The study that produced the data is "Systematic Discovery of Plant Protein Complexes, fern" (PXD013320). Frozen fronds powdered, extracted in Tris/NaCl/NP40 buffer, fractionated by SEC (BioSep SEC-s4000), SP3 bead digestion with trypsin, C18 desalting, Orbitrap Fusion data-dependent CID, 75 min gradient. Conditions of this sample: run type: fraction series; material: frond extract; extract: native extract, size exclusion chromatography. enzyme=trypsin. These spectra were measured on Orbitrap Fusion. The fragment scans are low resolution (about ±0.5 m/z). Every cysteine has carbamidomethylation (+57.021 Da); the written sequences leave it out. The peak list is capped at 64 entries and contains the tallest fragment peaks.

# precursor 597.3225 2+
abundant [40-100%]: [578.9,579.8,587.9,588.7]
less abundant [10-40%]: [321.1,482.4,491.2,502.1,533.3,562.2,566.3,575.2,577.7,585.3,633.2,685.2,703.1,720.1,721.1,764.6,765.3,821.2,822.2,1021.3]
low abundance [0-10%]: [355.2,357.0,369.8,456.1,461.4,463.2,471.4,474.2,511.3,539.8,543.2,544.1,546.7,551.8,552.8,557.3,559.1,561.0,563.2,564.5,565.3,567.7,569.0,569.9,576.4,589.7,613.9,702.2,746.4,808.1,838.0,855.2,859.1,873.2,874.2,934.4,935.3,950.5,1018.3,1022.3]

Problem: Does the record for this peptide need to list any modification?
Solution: Negative.

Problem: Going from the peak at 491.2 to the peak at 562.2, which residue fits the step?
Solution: The residue mass of alanine (A) is 71.0, which matches the gap of 71.0.

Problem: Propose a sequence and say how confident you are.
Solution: ATSITSAAGLSSK
Reliability: very strong
Competing matches: -

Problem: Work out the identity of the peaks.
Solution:
y3: 321.1
b4-H2O: 355.2
b5-H2O: 456.1
b5: 474.2
y5: 491.2
y11(2+): 511.3
b6-H2O: 543.2
b6: 561.0
y6: 562.2
y6+i: 563.2
precursor-H2O(2+): 587.9
y7: 633.2
b8-H2O: 685.2
y8-H2O: 702.2
b8: 703.1
y8: 720.1
y8+i: 721.1
y9: 821.2
y9+i: 822.2
b10-H2O: 855.2
b10: 873.2
y10: 934.4
y11: 1021.3
y11+i: 1022.3

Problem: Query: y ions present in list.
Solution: y3, y5, y6, y7, y8, y9, y10 and y11.

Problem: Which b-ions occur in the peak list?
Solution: b5, b6, b8 and b10.

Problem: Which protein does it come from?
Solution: Methyltransferase type 11 domain-containing protein (KP509_12G044000, A0A8T2TP45), residues 170 to 182 (not unique: other genes encoding it, 2).

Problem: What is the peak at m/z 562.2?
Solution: Peak m/z 562.2 -> y6: the last 6 residues (AGLSSK), charge 1+.